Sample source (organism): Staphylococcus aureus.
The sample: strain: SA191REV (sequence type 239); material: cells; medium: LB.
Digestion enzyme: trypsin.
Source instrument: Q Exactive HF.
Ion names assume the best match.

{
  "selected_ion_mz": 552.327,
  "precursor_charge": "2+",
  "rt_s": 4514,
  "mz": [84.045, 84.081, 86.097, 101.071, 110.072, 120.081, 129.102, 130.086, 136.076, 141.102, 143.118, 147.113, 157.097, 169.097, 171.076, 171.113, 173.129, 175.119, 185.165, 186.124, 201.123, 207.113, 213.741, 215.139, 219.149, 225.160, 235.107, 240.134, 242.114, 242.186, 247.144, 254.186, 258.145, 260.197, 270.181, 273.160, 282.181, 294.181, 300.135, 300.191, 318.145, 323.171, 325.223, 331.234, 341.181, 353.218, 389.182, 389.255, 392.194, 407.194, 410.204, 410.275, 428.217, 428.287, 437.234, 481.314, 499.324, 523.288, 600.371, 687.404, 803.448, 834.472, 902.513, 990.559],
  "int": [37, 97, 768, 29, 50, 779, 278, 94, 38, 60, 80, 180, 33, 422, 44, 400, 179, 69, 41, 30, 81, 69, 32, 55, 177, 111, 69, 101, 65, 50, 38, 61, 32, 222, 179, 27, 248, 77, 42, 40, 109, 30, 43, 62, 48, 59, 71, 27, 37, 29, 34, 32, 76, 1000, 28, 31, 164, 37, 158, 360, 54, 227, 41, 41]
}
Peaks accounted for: 147.11 = y1; 260.20 = y2; 331.23 = y3; 428.29 = y4; 499.32 = y5; 600.37 = y6; 687.40 = y7; 834.47 = y8; 990.56 = y10; 171.11 = b2; 270.18 = b3; 129.10 = y1-H2O; 130.09 = y1-NH3; 410.28 = y4-H2O; 143.12 = a2; 242.19 = a3; 141.10 = AP-CO internal; 157.10 = GV internal; 169.10 = AP internal; 207.11 = FS-CO internal; 219.15 = VF-CO internal; 235.11 = FS internal; 240.13 = APA internal; 247.14 = VF internal; 282.18 = PAI internal; 341.18 = TAPA internal; 353.22 = APAI internal; 407.19 = FSTA internal; 84.08 = imm K-NH3; 86.10 = imm L/I; 120.08 = imm F
Match: LGVFSTAPAIK
How sure: 0.99
Explained intensity: 79%
Backbone bonds with an ion: 10 of 10
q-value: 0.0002
Neutral mass: 1102.639 Da